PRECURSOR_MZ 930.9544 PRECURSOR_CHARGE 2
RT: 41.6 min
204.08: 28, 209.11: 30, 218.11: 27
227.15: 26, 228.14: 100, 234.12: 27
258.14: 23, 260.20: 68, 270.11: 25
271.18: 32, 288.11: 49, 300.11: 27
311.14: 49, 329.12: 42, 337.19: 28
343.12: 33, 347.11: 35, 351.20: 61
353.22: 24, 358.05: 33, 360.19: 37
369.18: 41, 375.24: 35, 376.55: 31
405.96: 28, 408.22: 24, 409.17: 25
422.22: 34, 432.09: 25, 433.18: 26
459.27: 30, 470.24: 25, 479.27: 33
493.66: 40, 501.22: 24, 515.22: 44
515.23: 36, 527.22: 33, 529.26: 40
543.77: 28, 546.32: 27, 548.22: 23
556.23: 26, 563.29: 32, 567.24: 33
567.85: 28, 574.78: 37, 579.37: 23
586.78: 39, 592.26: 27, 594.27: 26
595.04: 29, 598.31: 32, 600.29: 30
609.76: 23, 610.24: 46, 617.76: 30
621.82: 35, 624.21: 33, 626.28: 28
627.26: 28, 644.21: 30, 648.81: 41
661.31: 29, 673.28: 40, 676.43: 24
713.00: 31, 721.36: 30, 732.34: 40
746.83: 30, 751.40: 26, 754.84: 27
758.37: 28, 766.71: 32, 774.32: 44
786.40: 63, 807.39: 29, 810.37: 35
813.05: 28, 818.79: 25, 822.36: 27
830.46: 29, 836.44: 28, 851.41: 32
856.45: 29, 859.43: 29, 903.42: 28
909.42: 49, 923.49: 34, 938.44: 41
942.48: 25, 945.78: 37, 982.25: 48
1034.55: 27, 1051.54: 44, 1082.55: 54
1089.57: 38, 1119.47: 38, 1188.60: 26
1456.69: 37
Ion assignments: 260.20 = y2; 923.49 = y9; 1051.54 = y10; 1188.60 = y11; 810.37 = b8; 938.44 = b9; 621.82 = y12-NH3(2+); 270.11 = b3-H2O; 369.18 = b4-H2O; 661.31 = b14-H2O(2+)
Best candidate: EASVQSAHQGGTSVFDLK, probability 60% or none of these, probability 40%
Measured neutral mass: 1859.894 Da

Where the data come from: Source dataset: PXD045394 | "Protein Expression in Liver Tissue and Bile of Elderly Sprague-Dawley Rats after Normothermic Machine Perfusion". The specimen is from Rattus norvegicus. Experimental condition: strain: Sprague-Dawley; material: liver tissue. Enzyme used for proteolysis: trypsin. Instrument for these spectra: impact II.